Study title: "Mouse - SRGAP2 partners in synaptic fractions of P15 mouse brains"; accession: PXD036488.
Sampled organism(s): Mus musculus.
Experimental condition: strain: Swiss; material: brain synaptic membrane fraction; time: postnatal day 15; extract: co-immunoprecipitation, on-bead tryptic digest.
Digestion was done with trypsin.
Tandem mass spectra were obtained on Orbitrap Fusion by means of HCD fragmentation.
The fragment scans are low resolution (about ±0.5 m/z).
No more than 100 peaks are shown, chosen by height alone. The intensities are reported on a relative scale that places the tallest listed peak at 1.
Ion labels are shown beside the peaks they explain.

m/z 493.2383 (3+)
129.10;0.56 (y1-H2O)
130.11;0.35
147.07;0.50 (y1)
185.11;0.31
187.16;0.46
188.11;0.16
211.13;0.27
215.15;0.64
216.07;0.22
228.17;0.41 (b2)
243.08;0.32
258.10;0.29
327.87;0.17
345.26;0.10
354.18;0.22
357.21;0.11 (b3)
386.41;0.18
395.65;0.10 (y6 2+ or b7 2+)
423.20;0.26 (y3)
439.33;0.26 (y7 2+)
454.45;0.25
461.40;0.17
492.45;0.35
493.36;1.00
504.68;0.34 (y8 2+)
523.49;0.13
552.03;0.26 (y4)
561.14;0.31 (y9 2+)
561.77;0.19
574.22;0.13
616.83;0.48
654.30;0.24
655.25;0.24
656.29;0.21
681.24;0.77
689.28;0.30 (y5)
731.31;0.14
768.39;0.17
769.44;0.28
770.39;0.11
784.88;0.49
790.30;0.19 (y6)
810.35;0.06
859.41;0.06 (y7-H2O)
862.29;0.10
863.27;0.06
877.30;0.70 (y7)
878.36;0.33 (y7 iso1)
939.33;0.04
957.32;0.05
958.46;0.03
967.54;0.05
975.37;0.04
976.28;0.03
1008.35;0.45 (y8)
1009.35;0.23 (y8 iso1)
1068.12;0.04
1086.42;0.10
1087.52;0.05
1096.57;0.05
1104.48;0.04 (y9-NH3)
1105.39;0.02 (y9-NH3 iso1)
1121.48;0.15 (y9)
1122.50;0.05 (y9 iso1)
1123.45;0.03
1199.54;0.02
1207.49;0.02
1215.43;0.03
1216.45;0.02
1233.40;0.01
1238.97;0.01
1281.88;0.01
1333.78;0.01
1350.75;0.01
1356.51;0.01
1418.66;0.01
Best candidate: VQELMSTHEFEK
Reliability: 99%
Monoisotopic mass: 1476.6919 Da; Precursor mass error: +0.8 ppm; Explained intensity: 36%; Cleavages seen: 9 of 11; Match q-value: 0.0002